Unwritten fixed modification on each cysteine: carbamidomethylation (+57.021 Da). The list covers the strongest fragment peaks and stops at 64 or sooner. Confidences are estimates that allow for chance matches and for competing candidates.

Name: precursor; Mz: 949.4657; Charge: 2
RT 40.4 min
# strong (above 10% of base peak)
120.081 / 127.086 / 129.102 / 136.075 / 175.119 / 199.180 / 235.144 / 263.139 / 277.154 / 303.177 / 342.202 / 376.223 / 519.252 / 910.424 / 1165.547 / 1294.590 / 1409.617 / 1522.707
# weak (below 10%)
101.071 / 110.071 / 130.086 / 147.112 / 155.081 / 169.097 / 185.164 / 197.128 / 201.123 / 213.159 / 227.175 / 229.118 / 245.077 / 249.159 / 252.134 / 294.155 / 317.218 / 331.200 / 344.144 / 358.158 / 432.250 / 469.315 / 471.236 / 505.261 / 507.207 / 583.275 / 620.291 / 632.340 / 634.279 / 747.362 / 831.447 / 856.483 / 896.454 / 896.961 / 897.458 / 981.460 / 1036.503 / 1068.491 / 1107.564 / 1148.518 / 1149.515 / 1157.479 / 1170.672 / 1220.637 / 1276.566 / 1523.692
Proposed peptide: VYLIDEPSAYLDSEQR
How sure: 99%
Modifications: none
Formula: C84H128N20O30
Precursor error: +3.3 ppm
Bonds covered: 13 of 15
Stretches of unproven order: V1-Y2, S13-E14
Fragment assignments: 101.071 = immonium Q; 136.075 = immonium Y; 175.119 = y1+; 199.180 = int. LI-CO; 201.123 = int. ID-CO; 227.175 = int. LI; 229.118 = int. ID; 235.144 = a2+; 245.077 = int. DE; 249.159 = int. YL-CO; 263.139 = b2+; 277.154 = int. YL; 303.177 = y2+; 342.202 = int. LID; 358.158 = int. IDE; 376.223 = b3+; 519.252 = y4+; 583.275 = y10++; 634.279 = y5+; 747.362 = y6+; 910.424 = y7+; 981.460 = y8+; 1068.491 = y9+; 1148.518 = y10-NH3+; 1149.515 = y10-NH3+ isotope; 1165.547 = y10+; 1294.590 = y11+; 1409.617 = y12+; 1522.707 = y13+

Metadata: This sample is of Homo sapiens origin. Spectra were acquired by HCD fragmentation.